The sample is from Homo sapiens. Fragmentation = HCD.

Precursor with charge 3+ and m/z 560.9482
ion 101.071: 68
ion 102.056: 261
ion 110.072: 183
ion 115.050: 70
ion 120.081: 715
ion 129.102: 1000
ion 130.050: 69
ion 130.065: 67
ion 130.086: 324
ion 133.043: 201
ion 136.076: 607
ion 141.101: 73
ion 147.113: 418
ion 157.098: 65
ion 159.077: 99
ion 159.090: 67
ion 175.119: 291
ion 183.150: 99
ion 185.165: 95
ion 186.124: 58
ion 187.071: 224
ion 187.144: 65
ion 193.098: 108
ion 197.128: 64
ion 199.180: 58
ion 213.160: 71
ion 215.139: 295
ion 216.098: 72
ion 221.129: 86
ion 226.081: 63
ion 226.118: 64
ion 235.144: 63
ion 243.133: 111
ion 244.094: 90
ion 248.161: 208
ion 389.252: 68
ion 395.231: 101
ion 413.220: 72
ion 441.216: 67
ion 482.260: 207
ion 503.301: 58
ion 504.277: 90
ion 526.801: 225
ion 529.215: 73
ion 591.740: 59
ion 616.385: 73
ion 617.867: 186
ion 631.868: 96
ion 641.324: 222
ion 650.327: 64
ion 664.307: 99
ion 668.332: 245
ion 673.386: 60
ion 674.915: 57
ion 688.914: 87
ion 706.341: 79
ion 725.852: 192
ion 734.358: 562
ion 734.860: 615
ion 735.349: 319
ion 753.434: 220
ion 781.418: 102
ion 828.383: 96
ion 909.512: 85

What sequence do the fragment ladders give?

The 3+ precursor ion, m/z 560.9482, has neutral mass 1679.823 Da.

In the y series, reading runs from the C-terminus and begins at water plus a proton (19.018):
y1 147.113: +128.095 = K
y2 248.161: +101.048 = T
y3 395.231: +147.070 = F
y4 482.260: +87.029 = S
y5 668.332: +186.072 = W
y6 781.418: +113.086 = L/I
y7 909.512: +128.094 = K
MH+ exceeds the last y ion by 771.32, corresponding to a gap (residues unknown)

The b ladder begins at 1.007 (a proton) and is read from the N-terminus:
b? 115.050: +114.043 = maybe N, or G + G
b? 529.215: +414.165 = a gap (residues unknown)

Between the cleavages of b 529.215 and y 909.512, by the precursor mass: 243.11 = perhaps D + K, or G + W (order unknown)

Putting the steps together: <gap 114.043><gap 414.165><gap 243.11>KLWSFTK. This is not a full sequence. L = Leu or Ile.

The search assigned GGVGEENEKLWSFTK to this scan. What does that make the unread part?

The gap of 114.043 is GG, calculated 114.043.
The gap of 414.165 is VGEE, calculated 414.175.
The gap of 243.11 is NE, calculated 243.086.
Total: 1679.816 Da calculated, 1679.823 Da from the precursor.

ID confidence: 99%
Ions assigned: 129.102 y1-H2O | 120.081 F immonium | 734.860 y12^2+ M+1 | 734.358 y12^2+ | 147.113 y1 | 130.086 y1-NH3 | 102.056 E immonium | 668.332 y5 | 641.324 y10^2+ | 248.161 y2 | 482.260 y4 | 725.852 y12-NH3^2+ | 781.418 y6 | 395.231 y3 | 909.512 y7 | 529.215 b6 | 115.050 b2 | 159.090 W immonium | 650.327 y5-H2O | 186.124 a3